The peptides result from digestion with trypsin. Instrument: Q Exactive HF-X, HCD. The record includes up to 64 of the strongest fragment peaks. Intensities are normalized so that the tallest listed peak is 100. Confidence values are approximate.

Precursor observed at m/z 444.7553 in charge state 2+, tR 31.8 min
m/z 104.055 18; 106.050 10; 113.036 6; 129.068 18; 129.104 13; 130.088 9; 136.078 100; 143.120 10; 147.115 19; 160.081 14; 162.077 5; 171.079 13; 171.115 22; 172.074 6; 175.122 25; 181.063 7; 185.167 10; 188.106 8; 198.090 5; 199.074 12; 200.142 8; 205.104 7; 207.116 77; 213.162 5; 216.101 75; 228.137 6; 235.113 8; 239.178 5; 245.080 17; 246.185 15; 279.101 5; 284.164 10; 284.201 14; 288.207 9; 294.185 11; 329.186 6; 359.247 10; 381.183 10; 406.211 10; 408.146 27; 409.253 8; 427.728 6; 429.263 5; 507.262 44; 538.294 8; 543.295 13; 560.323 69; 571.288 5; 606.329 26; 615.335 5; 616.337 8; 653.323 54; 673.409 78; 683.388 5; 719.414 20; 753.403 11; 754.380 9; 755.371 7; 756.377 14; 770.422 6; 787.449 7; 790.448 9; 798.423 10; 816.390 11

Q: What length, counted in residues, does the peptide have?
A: The peptide is 8 residues long.

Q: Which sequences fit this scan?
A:
1. TNLNSAIR, probability 99%

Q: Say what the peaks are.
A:
175.122 → y1
188.106 → a2
198.090 → b2-H2O
199.074 → b2-NH3
216.101 → b2
288.207 → y2
329.186 → b3
359.247 → y3
543.295 → y5-NH3
560.323 → y5
673.409 → y6
770.422 → y7-NH3
787.449 → y7